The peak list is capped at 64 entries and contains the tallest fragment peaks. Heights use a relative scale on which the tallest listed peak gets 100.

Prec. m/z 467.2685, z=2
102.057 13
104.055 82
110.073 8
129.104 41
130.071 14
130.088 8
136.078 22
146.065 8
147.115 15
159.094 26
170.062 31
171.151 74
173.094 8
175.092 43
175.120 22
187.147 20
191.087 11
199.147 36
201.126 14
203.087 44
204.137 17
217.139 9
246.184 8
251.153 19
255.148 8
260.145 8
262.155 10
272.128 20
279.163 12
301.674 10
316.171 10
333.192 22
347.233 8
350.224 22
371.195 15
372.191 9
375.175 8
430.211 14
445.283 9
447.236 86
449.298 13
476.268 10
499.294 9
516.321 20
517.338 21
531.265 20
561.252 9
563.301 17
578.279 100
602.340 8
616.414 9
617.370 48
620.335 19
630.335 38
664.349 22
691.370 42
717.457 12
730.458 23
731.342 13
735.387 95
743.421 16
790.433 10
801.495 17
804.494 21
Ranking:
  VVATSGFPR	very strong, 99%
Mods: none
Chemical formula: C42H68N12O12
Calculated monoisotopic mass: 932.5080 Da
Precursor error: +15.5 ppm
Share of listed intensity explained: 19%
Bond coverage: 5 of 8
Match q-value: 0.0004
Measured neutral mass: 932.522 Da
Identified fragments:
* 735.387 = y7
* 171.151 = a2
* 199.147 = b2
* 664.349 = y6
* 175.120 = y1
* 563.301 = y5
* 476.268 = y4
* 255.148 = y2-17

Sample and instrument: Recorded for this sample: material: bacterial cells; medium: meat simulation medium; time: exponential growth phase. Proteolysis: trypsin. Recorded with HCD fragmentation (instrument: Q Exactive HF-X).